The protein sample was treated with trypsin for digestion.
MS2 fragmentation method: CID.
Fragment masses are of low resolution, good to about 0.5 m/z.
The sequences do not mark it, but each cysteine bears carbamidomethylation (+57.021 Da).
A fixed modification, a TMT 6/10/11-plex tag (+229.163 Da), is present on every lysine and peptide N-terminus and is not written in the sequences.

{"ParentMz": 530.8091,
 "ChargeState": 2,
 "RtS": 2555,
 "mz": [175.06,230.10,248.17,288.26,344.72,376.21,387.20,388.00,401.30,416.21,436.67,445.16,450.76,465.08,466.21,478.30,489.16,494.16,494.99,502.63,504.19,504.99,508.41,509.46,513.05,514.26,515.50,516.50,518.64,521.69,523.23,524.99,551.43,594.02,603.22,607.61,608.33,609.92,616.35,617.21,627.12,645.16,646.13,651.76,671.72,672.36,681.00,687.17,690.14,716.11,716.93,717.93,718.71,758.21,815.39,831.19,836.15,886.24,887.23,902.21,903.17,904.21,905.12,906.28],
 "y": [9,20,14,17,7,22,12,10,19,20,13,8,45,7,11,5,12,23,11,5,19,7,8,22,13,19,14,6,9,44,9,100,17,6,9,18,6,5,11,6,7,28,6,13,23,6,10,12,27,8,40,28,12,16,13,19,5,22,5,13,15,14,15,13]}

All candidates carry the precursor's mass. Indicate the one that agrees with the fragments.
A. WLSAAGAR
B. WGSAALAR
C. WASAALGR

Candidate A. Matched b and y ion counts: 9 for A, 5 for B and 5 for C.

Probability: 0.95
Annotation:
mz,ion
175.06,y1+
445.16,y5+
645.16,y7+
416.21,b1+
616.35,b3+
687.17,b4+
758.21,b5+
815.39,b6+
886.24,b7+
627.12,y7-H2O+
521.69,parent-H2O++
617.21,b3+ 13C
646.13,y7+ 13C
887.23,b7+ 13C